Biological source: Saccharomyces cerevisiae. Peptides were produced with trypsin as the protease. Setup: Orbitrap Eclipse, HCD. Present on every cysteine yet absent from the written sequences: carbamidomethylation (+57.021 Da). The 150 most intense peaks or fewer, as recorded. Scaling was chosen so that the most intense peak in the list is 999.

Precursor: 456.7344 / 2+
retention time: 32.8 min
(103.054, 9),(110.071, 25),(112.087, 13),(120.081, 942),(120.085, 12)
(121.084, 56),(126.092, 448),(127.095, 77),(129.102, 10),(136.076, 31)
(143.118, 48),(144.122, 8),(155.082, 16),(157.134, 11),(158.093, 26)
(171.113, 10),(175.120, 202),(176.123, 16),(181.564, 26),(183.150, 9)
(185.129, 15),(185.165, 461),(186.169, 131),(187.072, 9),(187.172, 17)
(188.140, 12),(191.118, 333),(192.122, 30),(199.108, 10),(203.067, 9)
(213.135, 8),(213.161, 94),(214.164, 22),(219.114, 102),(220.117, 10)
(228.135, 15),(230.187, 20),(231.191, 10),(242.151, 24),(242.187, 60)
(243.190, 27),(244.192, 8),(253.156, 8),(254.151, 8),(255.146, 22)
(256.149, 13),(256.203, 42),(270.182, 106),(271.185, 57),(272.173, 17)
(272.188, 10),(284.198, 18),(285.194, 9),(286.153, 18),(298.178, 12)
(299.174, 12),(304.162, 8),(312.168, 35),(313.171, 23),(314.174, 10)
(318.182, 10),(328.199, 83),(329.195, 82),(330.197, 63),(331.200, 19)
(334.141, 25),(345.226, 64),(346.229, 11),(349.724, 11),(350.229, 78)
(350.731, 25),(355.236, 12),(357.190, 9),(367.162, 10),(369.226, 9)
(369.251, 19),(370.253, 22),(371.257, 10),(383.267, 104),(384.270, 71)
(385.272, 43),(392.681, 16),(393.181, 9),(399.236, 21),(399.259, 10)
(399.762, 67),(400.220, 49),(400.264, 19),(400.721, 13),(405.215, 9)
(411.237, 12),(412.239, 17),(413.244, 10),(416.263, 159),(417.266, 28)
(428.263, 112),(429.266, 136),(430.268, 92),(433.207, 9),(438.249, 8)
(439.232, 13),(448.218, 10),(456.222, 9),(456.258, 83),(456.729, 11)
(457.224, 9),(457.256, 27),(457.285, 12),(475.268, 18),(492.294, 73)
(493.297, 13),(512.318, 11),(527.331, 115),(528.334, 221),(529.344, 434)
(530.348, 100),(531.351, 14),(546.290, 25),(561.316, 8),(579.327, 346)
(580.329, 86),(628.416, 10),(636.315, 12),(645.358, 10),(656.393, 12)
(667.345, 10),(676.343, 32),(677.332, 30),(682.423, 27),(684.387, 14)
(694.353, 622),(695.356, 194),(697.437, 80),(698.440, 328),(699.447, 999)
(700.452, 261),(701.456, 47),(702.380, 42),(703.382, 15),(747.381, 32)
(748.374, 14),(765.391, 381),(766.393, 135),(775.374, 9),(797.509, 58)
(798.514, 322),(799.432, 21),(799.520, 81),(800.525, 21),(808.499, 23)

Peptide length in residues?
Residue count: 7.

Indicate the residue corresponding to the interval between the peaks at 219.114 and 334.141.
The two peaks differ by 115.027; this matches aspartate (D), residue mass 115.027.

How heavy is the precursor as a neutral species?
The value is 911.454 Da, the product of (m/z − 1.00728) and 2.

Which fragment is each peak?
112.087 is Imm-R-NH3; 120.081 is Imm-F; 121.084 is Imm-F isotope; 126.092 is Imm-K(ac)-NH3; 127.095 is Imm-K(ac)-NH3 isotope; 143.118 is Imm-K(ac); 144.122 is Imm-K(ac) isotope; 158.093 is y1-NH3; 175.120 is y1; 176.123 is y1 isotope; 191.118 is a2; 192.122 is a2 isotope; 219.114 is b2; 220.117 is b2 isotope; 328.199 is y2-NH3; 334.141 is b3; 345.226 is y2; 346.229 is y2 isotope; 405.215 is int(SFK(ac)); 448.218 is precursor-NH3 2+; 475.268 is y3-NH3; 492.294 is y3; 493.297 is y3 isotope; 561.316 is y4-H2O; 579.327 is y4; 580.329 is y4 isotope; 676.343 is y5-H2O; 677.332 is y5-NH3; 694.353 is y5; 695.356 is y5 isotope; 747.381 is y6-H2O; 765.391 is y6; 766.393 is y6 isotope

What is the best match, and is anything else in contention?
FADSFK(ac)R - 99%
Another precursor seems to contribute: IPGVIEER/2 at m/z 456.76, with 304.162 is y2; 433.207 is y3; 546.290 is y4; 645.358 is y5; 702.380 is y6; 799.432 is y7